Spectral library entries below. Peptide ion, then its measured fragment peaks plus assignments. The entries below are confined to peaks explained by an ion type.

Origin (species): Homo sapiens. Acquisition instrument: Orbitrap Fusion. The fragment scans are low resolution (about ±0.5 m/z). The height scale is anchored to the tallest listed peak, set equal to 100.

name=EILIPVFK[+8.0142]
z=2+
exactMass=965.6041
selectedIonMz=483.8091
peak_mz;Relative intensity;ion
725.43;4.1;y6 13C
724.47;11.2;y6
612.35;3.8;y5 13C
611.39;12.8;y5
499.28;17.8;y4 13C
498.36;100.0;y4
480.29;4.0;y4-H2O
402.19;1.1;y3 13C
401.21;8.3;y3
338.18;8.0;b3-H2O
302.16;64.8;y2
284.15;11.2;y2-H2O
249.70;4.9;y4 2+
243.16;11.1;b2
225.10;4.7;b2-H2O
215.10;59.4;a2
155.08;10.4;y1
137.14;15.4;y1-H2O
120.13;4.6;imm F
102.06;3.3;a1
$$$$
Assignment confidence: confident

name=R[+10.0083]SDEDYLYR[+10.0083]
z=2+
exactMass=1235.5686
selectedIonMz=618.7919
peak_mz;Relative intensity;ion
1071.40;23.8;y8 13C
1070.39;37.6;y8
1052.40;19.2;b8
1024.44;27.3;a8
983.37;12.4;y7
890.41;20.5;b7 13C
889.34;43.9;b7
871.29;13.8;b7-H2O
869.36;12.3;y6 13C
868.36;21.2;y6
861.40;22.7;a7
777.26;21.5;b6 13C
776.30;43.9;b6
739.37;16.9;y5
625.32;19.0;y4 13C
624.31;77.5;y4
614.22;19.2;b5 13C
613.20;81.2;b5
609.55;68.2;parent-H2O 2+
595.21;36.5;b5-H2O
369.17;34.2;b3
348.02;19.9;y2
330.14;37.6;y2-H2O
185.10;98.2;y1
167.08;30.3;y1-H2O
136.07;100.0;imm Y
$$$$
Assignment confidence: confident

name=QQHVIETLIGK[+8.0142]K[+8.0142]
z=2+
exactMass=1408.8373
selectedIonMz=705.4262
peak_mz;Relative intensity;ion
1154.68;19.3;y10 13C
1153.66;28.0;y10
1044.56;7.9;b9-H2O
1017.60;24.0;y9 13C
1016.61;33.1;y9
931.43;17.6;b8-H2O
918.48;26.8;y8 13C
917.54;57.5;y8
819.35;9.6;b7-NH3
818.40;8.2;b7-H2O
804.45;25.2;y7
718.23;11.9;b6-NH3
696.64;100.0;parent-H2O 2+
675.49;17.6;y6
589.34;12.4;b5-NH3
577.48;32.3;y10 2+
476.20;34.1;b4-NH3
475.19;14.4;b4-H2O
461.31;15.3;y4
394.13;17.1;b3
378.18;9.1;b3-NH3 13C
377.17;44.2;b3-NH3
376.20;12.2;b3-H2O
348.18;41.8;y3
291.22;11.1;y2
239.10;27.1;b2-H2O
155.07;19.4;y1
137.14;57.3;y1-H2O
$$$$
Assignment confidence: confident

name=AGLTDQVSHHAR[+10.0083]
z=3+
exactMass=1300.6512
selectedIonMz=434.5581
peak_mz;Relative intensity;ion
959.42;18.1;y8
844.48;19.9;y7
717.34;16.5;y6 13C
716.34;47.8;y6
618.28;29.4;y5 13C
617.33;100.0;y5
616.08;13.1;y11 2+
599.36;12.3;y5-H2O
530.47;60.7;y4 or y9 2+
480.28;66.3;y8 2+
422.66;13.7;y7 2+
393.21;49.9;y3
375.23;14.3;y3-H2O
309.32;12.7;y5 2+
256.18;30.1;y2
197.10;12.0;y3 2+
185.13;37.3;y1
167.09;11.8;y1-H2O
129.11;28.9;b2
$$$$
Assignment confidence: confident

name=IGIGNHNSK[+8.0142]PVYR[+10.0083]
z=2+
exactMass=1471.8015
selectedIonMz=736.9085
peak_mz;Relative intensity;ion
1190.53;13.4;y10 13C
1189.51;34.1;y10
1132.50;14.0;y9
1019.53;18.6;y8 13C
1018.51;46.8;y8
929.42;17.1;b9
882.43;22.8;y7 13C
881.45;85.8;y7
768.47;13.4;y6 13C
767.49;50.5;y6
728.13;87.1;parent-H2O 2+
706.26;20.5;b7
689.39;9.7;b7-NH3
681.34;9.6;y5 13C
680.43;83.4;y5
663.33;15.9;y5-NH3
595.44;50.2;y10 2+
592.36;15.3;b6
545.27;21.9;y4 13C
544.31;100.0;y4
526.26;11.7;y4-H2O
509.76;38.1;y8 2+
348.22;11.2;y2
330.22;10.2;y2-H2O
185.14;39.6;y1
171.06;13.6;b2
$$$$
Assignment confidence: confident